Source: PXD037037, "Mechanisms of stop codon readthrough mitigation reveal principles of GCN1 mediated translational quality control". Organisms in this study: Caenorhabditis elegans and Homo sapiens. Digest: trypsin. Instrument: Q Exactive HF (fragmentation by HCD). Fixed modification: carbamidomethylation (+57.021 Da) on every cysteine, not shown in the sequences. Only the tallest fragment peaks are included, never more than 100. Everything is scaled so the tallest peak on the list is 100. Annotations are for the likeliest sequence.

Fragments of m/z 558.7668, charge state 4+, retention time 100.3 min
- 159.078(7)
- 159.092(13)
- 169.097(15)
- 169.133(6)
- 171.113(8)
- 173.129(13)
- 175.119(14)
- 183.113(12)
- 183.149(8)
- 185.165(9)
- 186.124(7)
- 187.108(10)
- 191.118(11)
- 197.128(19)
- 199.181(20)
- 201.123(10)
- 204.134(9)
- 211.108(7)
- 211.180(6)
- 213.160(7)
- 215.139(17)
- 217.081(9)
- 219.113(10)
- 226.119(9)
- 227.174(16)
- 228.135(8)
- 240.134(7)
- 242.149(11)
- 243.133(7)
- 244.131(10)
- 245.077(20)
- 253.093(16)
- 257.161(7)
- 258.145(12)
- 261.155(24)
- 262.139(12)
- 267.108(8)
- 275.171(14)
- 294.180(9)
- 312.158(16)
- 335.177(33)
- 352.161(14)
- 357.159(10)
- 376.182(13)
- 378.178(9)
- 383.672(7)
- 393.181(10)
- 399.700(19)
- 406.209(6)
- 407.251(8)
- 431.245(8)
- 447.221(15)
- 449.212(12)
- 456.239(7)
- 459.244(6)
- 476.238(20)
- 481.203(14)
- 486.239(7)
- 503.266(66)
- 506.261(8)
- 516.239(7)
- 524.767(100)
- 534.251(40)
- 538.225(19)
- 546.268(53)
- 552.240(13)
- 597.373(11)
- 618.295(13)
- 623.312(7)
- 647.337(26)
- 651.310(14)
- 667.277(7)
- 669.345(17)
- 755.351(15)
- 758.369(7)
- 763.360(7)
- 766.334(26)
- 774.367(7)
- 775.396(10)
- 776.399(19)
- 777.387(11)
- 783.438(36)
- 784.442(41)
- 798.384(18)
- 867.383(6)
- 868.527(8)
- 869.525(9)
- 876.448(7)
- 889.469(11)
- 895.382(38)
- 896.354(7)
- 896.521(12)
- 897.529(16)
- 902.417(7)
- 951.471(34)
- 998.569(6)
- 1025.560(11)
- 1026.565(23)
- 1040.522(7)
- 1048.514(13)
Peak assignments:
mz,ion
524.767,y9++
503.266,y4+
546.268,internal-PPVHD
895.382,b8+
951.471,y8+
766.334,b7+
476.238,y8++
538.225,b5+
669.345,y12++
755.351,y6+
481.203,b4+
275.171,y2+
651.310,b6+
352.161,b3+
618.295,y5+
1048.514,y9+
449.212,internal-PVHD
258.145,y2-NH3+
187.108,a2+
357.159,internal-PMQ
294.180,internal-PPV
378.178,y6++
257.161,y2-H2O+
383.672,b7++
486.239,y4-NH3+
240.134,internal-AAP
623.312,a6+
406.209,y3+
867.383,a8+
Match: VDHEGLDEFAAPPVHDPMQK
Estimated probability: 0.99
Modified residues: none
Chemical formula: C98H146N26O32S
Mass error: +2.9 ppm
Bond coverage: 13 of 19
Source protein: Reticulon-like protein (ret-1, G5EDI2)
Taxon: Caenorhabditis elegans
Neutral mass: 2231.038 Da
Residues whose order the peaks leave open: V1-H3, F9-A11, P13-V14, Q19-K20
Probable second peptide in the scan: IRVLDEGLEISADNK, 3+, precursor 557.97. Ions: y2+ 261.155, y3+ 376.182, y4+ 447.221, y5+ 534.251, b5+ 597.373, y6+ 647.337, b7+ 783.438, b8+ 896.521, b9+ 1025.560